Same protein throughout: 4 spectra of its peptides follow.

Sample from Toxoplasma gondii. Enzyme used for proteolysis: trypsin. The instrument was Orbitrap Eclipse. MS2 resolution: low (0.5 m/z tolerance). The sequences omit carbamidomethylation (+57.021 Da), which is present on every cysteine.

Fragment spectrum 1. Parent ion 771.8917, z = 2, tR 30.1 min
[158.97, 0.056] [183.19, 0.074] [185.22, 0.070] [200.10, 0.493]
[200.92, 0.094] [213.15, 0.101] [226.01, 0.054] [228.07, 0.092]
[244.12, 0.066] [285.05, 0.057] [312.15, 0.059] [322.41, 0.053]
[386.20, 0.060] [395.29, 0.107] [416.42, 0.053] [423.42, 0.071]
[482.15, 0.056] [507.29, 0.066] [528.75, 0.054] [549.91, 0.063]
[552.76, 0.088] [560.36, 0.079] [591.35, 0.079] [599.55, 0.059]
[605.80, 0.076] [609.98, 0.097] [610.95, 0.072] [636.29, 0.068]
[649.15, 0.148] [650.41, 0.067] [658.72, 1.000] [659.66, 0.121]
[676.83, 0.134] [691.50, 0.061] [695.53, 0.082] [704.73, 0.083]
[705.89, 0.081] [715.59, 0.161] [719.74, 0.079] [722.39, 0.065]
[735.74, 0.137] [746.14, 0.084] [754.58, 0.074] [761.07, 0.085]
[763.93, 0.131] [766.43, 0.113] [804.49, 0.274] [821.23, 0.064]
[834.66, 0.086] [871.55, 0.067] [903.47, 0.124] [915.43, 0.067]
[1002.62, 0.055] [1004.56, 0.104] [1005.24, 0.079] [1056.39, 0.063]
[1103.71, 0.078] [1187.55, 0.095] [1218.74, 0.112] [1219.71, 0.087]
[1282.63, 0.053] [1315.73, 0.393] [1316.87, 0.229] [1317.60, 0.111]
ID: NLPDVTVNEEERK
Confidence: 99%
Ions assigned: 200.10 a2; 228.07 b2; 609.98 y10++; 658.72 y11++; 722.39 b7-NH3; 804.49 y6; 903.47 y7; 1004.56 y8; 1103.71 y9; 1218.74 y10; 1219.71 y10 isotope; 1315.73 y11; 1316.87 y11 isotope

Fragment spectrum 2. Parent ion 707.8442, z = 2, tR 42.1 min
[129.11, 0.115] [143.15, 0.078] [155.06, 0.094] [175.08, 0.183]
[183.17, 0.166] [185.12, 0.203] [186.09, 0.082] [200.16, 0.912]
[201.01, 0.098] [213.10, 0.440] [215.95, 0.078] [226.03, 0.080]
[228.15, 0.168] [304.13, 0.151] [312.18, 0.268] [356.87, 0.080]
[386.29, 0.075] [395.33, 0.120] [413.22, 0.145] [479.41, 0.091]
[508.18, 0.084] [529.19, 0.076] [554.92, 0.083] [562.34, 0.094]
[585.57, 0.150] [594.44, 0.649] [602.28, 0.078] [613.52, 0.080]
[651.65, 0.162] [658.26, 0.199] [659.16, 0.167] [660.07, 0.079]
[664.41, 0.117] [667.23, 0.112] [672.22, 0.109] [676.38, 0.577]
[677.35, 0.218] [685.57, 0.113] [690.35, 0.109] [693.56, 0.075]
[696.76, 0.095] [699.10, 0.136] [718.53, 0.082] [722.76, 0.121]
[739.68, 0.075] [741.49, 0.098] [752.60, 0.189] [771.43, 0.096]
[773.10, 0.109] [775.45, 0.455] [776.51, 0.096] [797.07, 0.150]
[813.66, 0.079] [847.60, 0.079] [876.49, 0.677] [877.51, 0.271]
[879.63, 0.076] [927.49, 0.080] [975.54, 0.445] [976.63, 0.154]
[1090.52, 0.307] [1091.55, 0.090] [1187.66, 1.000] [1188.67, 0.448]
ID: NLPDVTVNEEER
Confidence: 99%
Ions assigned: 175.08 y1; 200.16 a2; 228.15 b2; 304.13 y2; 562.34 y4; 594.44 y10++; 658.26 y5-H2O; 676.38 y5; 677.35 y5 isotope; 699.10 p-H2O++; 775.45 y6; 776.51 y6 isotope; 876.49 y7; 877.51 y7 isotope; 975.54 y8; 976.63 y8 isotope; 1090.52 y9; 1091.55 y9 isotope; 1187.66 y10; 1188.67 y10 isotope

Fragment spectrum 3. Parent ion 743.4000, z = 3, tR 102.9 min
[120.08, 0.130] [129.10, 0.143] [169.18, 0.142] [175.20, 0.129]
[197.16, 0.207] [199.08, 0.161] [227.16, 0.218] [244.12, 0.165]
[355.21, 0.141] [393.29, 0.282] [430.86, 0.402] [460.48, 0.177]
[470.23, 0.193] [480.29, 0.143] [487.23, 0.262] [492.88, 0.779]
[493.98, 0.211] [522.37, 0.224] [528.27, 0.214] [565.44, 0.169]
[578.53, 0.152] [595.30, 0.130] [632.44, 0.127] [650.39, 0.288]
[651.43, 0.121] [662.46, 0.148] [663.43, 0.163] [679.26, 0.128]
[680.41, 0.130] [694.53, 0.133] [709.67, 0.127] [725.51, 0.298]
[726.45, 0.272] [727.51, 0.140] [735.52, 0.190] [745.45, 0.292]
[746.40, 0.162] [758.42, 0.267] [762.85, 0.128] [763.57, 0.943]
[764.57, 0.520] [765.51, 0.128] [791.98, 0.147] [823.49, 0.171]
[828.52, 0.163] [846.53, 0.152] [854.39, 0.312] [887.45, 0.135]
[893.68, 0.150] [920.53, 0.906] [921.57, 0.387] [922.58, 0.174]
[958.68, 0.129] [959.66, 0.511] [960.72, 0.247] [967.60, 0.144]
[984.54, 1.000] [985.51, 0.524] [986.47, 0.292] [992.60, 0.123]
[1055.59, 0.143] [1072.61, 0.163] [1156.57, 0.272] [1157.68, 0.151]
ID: TPPLLQIPVLTAPEYCLM(+15.99)R
Confidence: 99%
Ions assigned: 175.20 y1; 199.08 b2; 430.86 b8++; 480.29 b9++; 492.88 y7++; 522.37 b5; 578.53 b11-H2O++ or y9++; 595.30 y4; 632.44 b6-H2O; 650.39 b6; 651.43 b6 isotope; 662.46 b13-H2O++; 735.52 a7; 758.42 y5; 763.57 b7; 764.57 b7 isotope; 854.39 y14++; 887.45 y6; 959.66 b9; 960.72 b9 isotope; 984.54 y7; 985.51 y7 isotope; 1055.59 y8; 1156.57 y9; 1157.68 y9 isotope

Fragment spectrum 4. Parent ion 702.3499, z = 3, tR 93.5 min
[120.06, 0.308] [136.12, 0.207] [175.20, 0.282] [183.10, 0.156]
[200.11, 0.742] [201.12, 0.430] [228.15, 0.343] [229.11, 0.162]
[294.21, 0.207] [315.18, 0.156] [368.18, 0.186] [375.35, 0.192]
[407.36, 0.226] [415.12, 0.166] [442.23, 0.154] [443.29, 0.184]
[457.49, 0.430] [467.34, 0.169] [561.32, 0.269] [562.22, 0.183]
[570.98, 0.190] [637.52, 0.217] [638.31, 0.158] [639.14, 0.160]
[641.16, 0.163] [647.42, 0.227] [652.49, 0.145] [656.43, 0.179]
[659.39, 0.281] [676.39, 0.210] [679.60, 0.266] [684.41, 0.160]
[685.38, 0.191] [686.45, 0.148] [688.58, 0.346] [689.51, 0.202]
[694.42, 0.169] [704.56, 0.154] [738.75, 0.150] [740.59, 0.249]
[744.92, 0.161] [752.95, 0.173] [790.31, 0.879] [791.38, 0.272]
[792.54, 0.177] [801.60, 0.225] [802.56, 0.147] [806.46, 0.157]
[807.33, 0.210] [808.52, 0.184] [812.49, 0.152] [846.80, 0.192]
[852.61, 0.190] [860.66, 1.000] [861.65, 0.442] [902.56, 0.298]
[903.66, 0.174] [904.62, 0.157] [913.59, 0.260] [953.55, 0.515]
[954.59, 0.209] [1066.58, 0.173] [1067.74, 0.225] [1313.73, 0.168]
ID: NISAPPVLSCLYNDADSLR
Confidence: 99%
Ions assigned: 136.12 imm. Y; 175.20 y1; 200.11 a2; 228.15 b2; 315.18 b3; 368.18 b4-H2O; 375.35 y3; 561.32 y5; 659.39 y6-NH3; 676.39 y6; 790.31 y7; 791.38 y7 isotope; 860.66 y15++; 953.55 y8; 954.59 y8 isotope; 1066.58 y9; 1313.73 y11

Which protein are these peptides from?
Uncharacterized protein (TGME49_276890, A0A125YIQ5).

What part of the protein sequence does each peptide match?
NISAPPVLSCLYNDADSLR (42-60), TPPLLQIPVLTAPEYCLMR (279-297), NLPDVTVNEEER (620-631), NLPDVTVNEEERK (620-632).

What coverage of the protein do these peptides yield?
That is 51 of 1174 residues, so 4%.